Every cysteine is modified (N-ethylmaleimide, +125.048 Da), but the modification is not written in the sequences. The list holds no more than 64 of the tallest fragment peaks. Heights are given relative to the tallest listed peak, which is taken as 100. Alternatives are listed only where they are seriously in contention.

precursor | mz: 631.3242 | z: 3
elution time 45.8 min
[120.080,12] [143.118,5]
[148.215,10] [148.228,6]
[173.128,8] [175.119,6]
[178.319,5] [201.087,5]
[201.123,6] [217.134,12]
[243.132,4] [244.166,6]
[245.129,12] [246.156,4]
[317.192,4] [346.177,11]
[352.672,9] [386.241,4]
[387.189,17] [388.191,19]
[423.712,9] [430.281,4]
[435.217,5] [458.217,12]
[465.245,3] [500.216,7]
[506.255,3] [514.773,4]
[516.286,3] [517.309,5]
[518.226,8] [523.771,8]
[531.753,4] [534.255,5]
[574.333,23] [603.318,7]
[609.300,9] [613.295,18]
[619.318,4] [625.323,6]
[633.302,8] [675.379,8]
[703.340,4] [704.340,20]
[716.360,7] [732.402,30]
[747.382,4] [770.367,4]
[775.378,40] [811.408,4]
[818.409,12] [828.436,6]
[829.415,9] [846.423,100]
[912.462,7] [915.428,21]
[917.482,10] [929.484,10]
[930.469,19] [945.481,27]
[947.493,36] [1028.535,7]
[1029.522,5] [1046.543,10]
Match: RFEAEAAAVTNGTGSLAAR (confidence 99%)
Modified residues: none; Monoisotopic mass: 1890.9548 Da; Precursor error: -2.1 ppm; Intensity explained: 69%; Cleavages seen: 14 of 18; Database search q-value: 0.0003
Annotation:
120.080,imm. F
173.128,internal-VT-CO
175.119,y1
201.087,internal-EA
201.123,internal-VT
246.156,y2
317.192,y3
352.672,b6++
388.191,b7++
423.712,b8++
430.281,y4
465.245,y10-H2O++
514.773,y11-H2O++
517.309,y5
523.771,b10++
574.333,y6
609.300,b12++
625.323,prec-H2O+++
633.302,b5
675.379,y7
704.340,b6
732.402,y8
747.382,a7
775.378,b7
828.436,y9-H2O
829.415,y9-NH3
846.423,b8
917.482,a9
929.484,y10-H2O
930.469,y10-NH3
945.481,b9
947.493,y10
1028.535,b10-H2O
1029.522,y11-NH3
1046.543,b10

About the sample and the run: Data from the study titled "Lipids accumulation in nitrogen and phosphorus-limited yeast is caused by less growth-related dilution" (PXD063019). Species listed for the study: Yarrowia lipolytica and Rhodotorula toruloides. Recorded for this sample: strain: IFO0880; material: cells; method: label-free data-dependent acquisition, Orbitrap Fusion Lumos. Cleaved with trypsin. For these spectra the fragmentation method was HCD.